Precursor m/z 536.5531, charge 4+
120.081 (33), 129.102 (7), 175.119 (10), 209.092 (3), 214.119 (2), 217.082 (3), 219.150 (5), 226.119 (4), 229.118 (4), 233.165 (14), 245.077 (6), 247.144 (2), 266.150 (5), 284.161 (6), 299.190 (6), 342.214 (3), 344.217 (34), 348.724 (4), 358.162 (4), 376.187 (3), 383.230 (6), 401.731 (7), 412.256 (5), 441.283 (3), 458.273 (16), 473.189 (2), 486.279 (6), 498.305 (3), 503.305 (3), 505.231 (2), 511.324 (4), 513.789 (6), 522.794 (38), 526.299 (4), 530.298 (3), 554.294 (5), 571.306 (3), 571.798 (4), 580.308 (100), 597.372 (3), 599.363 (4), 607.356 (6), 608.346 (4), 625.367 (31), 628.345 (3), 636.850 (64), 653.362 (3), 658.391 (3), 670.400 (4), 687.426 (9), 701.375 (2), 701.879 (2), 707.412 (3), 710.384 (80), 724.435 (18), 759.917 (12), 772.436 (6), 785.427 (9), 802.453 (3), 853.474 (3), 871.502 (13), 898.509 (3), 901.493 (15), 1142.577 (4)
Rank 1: VNKPSVVFIDEIDALATRR, probability 0.99
Molecular formula: C95H159N27O29; Calculated monoisotopic mass: 2142.1797 Da; Precursor error: +1.7 ppm; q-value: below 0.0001; Protein: Inactive ATP-dependent zinc metalloprotease FTSHI 1 (KIW84_070709, A0A9D4VH19); Location: 496-514; Neutral mass: 2142.183 Da
Fragment annotation:
* 580.308 = y10^2
* 710.384 = y12^2
* 636.850 = y11^2
* 522.794 = y9^2
* 344.217 = y6^2
* 120.081 = F immonium
* 625.367 = b6
* 724.435 = b7
* 458.273 = y8^2
* 901.493 = y16^2
* 871.502 = b8
* 759.917 = y13^2
* 175.119 = y1
* 687.426 = y6
* 785.427 = y7-NH3
* 401.731 = y7^2
* 486.279 = y4-NH3
* 607.356 = b6-H2O
* 245.077 = int. DE
* 383.230 = int. PSVV
* 284.161 = int. PSV
* 513.789 = y9-H2O^2
* 219.150 = int. VF-CO
* 412.256 = int. KPSV
* 266.150 = int. PSV-H2O
* 608.346 = b6-NH3
* 526.299 = b5
* 670.400 = y6-NH3
* 1142.577 = y10-NH3
* 358.162 = int. IDE
* 599.363 = y5-NH3
* 571.798 = y10-NH3^2
* 229.118 = int. ID
* 503.305 = y4
* 802.453 = y7
* 597.372 = a6
* 898.509 = y8-NH3
* 376.187 = int. FID
* 342.214 = b3
* 498.305 = a5
* 707.412 = b7-NH3
* 217.082 = int. DE-CO
* 530.298 = int. PSVVF
* 571.306 = y10-H2O^2
* 214.119 = b2
* 701.879 = y12-H2O^2 isotope
* 473.189 = int. DEID
* 505.231 = int. FIDE
* 247.144 = int. VF
* 701.375 = y12-H2O^2

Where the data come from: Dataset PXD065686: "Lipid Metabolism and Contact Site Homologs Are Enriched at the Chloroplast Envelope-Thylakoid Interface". This one is from Lathyrus oleraceus. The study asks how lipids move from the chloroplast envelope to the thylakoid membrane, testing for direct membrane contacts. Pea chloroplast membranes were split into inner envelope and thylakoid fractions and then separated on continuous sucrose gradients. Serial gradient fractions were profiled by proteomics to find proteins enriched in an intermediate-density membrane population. The sample: material: chloroplast membrane fraction; extract: sucrose gradient membrane fraction, in-gel tryptic digest. Proteins were proteolysed with trypsin. Note that the instrument was Orbitrap Eclipse.